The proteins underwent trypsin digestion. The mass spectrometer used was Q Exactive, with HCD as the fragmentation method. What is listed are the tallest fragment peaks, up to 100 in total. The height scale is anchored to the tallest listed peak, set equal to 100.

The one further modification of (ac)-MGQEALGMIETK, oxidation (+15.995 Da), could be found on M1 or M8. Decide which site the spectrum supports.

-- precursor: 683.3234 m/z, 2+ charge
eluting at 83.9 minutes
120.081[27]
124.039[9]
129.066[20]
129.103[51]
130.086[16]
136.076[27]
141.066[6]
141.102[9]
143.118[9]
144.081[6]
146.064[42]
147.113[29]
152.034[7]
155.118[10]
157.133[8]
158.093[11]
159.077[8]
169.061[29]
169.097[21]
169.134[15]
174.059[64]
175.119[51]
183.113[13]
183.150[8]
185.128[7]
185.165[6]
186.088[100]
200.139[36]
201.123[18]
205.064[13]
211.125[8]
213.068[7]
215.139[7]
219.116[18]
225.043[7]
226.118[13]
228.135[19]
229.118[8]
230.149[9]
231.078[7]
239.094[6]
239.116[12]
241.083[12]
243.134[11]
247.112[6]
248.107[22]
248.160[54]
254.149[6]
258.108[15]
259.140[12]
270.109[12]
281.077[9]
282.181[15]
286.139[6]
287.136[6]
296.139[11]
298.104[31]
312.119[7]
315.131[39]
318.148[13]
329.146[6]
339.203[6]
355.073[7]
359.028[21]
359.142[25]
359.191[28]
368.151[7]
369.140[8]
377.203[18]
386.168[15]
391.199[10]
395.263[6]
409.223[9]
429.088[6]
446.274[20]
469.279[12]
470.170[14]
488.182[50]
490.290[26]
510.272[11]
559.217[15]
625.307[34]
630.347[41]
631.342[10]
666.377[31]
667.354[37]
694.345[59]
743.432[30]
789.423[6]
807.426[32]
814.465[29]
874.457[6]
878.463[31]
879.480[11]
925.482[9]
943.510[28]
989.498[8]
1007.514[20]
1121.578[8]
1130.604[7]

The modification is located at M8, i.e. (ac)-MGQEALGM(ox)IETK. On the basis of b1 at 174.059, b4 at 488.182 and y6 at 694.345, the site that fits is M8, not M1.

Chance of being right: 0.99
Ion assignments: 147.113 y1; 248.160 y2; 377.203 y3; 490.290 y4; 694.345 y6; 807.426 y7; 878.463 y8; 1007.514 y9; 174.059 b1; 231.078 b2; 359.142 b3; 488.182 b4; 559.217 b5; 129.103 y1-H2O; 130.086 y1-NH3; 230.149 y2-H2O; 359.191 y3-H2O; 630.347 y6-CH4SO; 743.432 y7-CH4SO; 789.423 y7-H2O; 814.465 y8-CH4SO; 943.510 y9-CH4SO; 989.498 y9-H2O; 213.068 b2-H2O; 470.170 b4-H2O; 146.064 a1; 315.131 int(GQE); 318.148 int(LGM(ox)); 329.146 int(QEA); 386.168 int(GQEA)